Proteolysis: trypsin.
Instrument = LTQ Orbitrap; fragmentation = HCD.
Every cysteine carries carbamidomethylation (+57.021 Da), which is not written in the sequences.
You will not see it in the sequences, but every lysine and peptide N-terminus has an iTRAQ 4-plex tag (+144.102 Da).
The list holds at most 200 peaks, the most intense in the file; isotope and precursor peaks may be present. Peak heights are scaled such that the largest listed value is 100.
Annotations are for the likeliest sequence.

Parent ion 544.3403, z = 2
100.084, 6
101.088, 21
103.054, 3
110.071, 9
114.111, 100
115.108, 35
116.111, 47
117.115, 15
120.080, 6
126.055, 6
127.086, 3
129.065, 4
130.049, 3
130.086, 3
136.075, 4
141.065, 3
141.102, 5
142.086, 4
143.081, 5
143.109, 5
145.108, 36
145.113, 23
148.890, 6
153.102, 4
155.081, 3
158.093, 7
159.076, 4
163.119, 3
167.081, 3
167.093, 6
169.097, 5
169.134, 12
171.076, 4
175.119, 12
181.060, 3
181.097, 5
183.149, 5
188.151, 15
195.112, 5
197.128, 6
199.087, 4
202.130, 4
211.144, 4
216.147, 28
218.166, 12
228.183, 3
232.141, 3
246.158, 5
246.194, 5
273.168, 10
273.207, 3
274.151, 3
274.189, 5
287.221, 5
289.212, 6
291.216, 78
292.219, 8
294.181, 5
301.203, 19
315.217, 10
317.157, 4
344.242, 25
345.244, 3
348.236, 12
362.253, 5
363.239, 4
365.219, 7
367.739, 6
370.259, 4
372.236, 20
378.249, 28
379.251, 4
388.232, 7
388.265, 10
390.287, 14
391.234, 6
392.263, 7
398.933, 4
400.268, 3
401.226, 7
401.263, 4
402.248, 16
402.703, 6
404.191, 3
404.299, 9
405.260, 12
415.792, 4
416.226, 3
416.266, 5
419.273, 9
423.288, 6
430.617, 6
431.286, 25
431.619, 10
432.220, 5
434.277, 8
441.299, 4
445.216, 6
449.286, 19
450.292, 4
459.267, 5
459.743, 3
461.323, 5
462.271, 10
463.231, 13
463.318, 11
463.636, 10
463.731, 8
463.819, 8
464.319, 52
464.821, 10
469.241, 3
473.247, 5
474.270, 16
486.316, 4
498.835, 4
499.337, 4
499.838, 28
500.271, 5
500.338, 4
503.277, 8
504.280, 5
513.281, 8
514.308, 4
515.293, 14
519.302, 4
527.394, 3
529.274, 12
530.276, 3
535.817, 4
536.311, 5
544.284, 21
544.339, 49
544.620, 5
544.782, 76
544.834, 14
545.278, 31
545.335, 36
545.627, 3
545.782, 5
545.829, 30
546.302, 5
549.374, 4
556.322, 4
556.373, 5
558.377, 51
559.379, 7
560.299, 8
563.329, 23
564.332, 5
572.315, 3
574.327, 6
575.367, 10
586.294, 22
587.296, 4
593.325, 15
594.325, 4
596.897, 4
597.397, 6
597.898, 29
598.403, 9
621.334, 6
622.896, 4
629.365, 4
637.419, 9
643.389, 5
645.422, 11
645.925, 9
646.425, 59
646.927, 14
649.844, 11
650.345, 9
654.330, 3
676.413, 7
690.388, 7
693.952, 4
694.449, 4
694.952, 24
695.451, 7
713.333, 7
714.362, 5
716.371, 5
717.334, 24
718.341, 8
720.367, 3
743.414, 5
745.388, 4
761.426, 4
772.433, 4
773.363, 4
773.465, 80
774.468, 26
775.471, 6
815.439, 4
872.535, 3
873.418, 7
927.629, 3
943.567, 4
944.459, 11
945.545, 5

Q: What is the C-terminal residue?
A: Residue: lysine (K).

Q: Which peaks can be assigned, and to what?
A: y1 = 291.216, y2 = 378.249, y3 = 449.286, y4 = 563.329, y5 = 676.413, y6 = 773.465, y7 = 872.535, b1 = 216.147, b2 = 315.217, y1-H2O = 273.207, y1-NH3 = 274.189, y4-NH3 = 546.302, a1 = 188.151, a2 = 287.221, prec++ = 544.339, reporter ion = 114.111, reporter ion = 115.108, reporter ion = 116.111, reporter ion = 117.115, y1 13C = 292.219, y2 13C = 379.251, y3 13C = 450.292, y4 13C = 564.332, y6 13C = 774.468, y6 13C2 = 775.471

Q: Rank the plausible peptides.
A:
  AVPLNASK 99%